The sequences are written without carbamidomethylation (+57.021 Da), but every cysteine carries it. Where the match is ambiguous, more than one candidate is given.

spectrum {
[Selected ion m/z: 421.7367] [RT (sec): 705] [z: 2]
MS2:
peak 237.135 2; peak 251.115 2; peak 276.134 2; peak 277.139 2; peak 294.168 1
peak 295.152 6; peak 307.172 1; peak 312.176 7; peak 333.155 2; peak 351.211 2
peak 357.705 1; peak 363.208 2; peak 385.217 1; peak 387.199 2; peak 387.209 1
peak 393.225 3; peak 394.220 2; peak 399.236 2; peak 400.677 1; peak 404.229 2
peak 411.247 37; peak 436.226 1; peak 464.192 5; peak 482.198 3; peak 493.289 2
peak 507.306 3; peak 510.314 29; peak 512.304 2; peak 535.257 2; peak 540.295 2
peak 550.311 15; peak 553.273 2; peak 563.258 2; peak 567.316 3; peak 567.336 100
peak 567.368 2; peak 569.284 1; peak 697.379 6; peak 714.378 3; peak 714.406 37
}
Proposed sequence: GAFGVVHR
Conf.: 99%
Formula: C38H59N13O9; Error: +3.5 ppm; Explained intensity: 83%; Order not shown by the fragments: H7-R8
Peak identities: 312.176 (y2 +HR); 411.247 (y3 +V); 510.314 (y4 +V); 567.336 (y5 +G); 714.406 (y6 +F); 357.705 (y6^2); 393.225 (y7^2 +A); 276.134 (b3 +GAF); 333.155 (b4 +G); 294.168 (y2-H2O); 295.152 (y2-NH3); 394.220 (y3-NH3); 493.289 (y4-NH3); 550.311 (y5-NH3); 697.379 (y6-NH3); 237.135 (internal VH)

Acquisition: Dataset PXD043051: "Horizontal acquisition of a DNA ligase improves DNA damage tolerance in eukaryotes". Sampled organism(s): Adineta vaga. Bdelloid rotifer Adineta vaga was exposed to X-ray radiation and its soluble proteome was compared with non-irradiated animals at several times after irradiation. The aim was to find proteins induced by ionizing radiation, such as a horizontally acquired DNA ligase. The sample: material: whole animal soluble protein extract. Cleavage enzyme: trypsin. The peptides were measured on timsTOF Pro.